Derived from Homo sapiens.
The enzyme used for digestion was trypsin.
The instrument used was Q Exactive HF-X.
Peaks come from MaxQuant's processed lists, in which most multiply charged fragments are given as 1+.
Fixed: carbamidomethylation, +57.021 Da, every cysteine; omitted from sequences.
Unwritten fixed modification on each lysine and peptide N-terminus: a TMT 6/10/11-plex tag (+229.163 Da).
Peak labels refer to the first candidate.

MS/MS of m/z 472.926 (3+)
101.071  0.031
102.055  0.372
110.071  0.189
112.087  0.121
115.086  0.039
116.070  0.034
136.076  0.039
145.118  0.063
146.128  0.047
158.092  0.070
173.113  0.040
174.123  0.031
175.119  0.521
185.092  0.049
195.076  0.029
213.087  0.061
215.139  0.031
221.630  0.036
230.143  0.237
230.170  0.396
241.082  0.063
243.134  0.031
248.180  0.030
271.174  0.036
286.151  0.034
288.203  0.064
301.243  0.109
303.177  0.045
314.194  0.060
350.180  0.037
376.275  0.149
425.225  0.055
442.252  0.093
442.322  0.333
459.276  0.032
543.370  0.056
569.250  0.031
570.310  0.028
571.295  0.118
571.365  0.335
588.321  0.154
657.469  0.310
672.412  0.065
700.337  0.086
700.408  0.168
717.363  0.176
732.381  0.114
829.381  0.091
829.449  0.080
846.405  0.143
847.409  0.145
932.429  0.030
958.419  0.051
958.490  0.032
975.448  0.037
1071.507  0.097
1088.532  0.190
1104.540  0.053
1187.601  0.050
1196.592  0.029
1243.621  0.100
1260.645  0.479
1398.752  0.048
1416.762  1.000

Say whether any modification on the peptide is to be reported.
None.

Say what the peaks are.
175.12: y1
459.28: y3
230.14: y3++
588.32: y4
717.36: y5
846.41: y6
975.45: y7
1088.53: y8
442.32: b2
571.37: b3
700.41: b4
829.45: b5
958.49: b6
158.09: y1-NH3
314.19: y2-NH3
442.25: y3-NH3
221.63: y3-NH3++
570.31: y4-H2O
571.30: y4-NH3
286.15: y4-NH3++
700.34: y5-NH3
350.18: y5-H2O++
829.38: y6-NH3
958.42: y7-NH3
1071.51: y8-NH3
301.24: a1
543.37: a3
672.41: a4
1416.76: prec
215.14: internal-LE-CO
243.13: internal-LE
101.07: Imm-Q
102.06: Imm-E
112.09: Imm-R-NH3
230.17: whole tag
847.41: y6 13C

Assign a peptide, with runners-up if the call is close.
VLEEEEQRR
Estimated probability: 0.99
Also possible: none close

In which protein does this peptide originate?
Caldesmon (CALD1, Q05682), residues 578 to 586.

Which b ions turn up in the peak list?
b2, b3, b4, b5 and b6.

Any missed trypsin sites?
1 (after R8).

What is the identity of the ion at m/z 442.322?
m/z 442.322 is assigned as b2, that is, the first 2 residues (VL), charge 1+.